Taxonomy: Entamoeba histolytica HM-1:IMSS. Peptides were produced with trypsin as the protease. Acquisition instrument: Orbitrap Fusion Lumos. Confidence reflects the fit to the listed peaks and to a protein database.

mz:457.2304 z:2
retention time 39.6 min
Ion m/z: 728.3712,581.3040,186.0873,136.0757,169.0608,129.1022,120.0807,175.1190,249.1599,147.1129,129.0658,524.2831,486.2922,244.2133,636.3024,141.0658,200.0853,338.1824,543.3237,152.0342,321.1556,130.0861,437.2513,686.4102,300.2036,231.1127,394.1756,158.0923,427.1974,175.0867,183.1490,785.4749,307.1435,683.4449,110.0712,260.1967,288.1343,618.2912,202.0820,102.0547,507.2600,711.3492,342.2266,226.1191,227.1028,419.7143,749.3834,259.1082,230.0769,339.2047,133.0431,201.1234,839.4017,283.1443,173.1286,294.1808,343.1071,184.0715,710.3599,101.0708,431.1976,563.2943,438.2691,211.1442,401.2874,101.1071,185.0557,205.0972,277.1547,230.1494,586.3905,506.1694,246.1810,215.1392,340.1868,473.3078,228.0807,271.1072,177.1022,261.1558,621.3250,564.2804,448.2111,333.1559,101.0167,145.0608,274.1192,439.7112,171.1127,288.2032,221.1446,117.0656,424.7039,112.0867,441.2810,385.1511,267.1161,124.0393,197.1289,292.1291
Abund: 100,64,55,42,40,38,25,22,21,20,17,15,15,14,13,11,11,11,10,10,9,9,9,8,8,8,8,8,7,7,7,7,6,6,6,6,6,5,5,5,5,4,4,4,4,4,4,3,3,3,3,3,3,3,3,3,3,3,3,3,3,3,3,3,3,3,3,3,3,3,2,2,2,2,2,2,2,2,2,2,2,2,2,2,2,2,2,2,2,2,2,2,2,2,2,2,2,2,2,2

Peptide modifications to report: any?
Negative.

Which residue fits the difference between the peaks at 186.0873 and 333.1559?
The step is 147.0686; phenylalanine (F) has residue mass 147.0684 and matches it.

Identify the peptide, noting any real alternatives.
GQFGSVYR
Reliability: 99%

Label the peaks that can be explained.
m/z 175.1190: y_1
m/z 338.1824: y_2
m/z 437.2513: y_3
m/z 524.2831: y_4
m/z 581.3040: y_5
m/z 728.3712: y_6
m/z 186.0873: b_2
m/z 333.1559: b_3
m/z 321.1556: y_2-NH3
m/z 507.2600: y_4-NH3
m/z 563.2943: y_5-H2O
m/z 564.2804: y_5-NH3
m/z 710.3599: y_6-H2O
m/z 711.3492: y_6-NH3
m/z 839.4017: y_7-NH3
m/z 419.7143: y_7-H2O 2+
m/z 169.0608: b_2-NH3
m/z 158.0923: a_2
m/z 117.0656: int. GS-CO
m/z 145.0608: int. GS
m/z 177.1022: int. FG-CO
m/z 205.0972: int. FG
m/z 274.1192: int. FGS-H2O
m/z 292.1291: int. FGS
m/z 101.0708: imm. Q
m/z 112.0867: imm. R-NH3
m/z 120.0807: imm. F
m/z 136.0757: imm. Y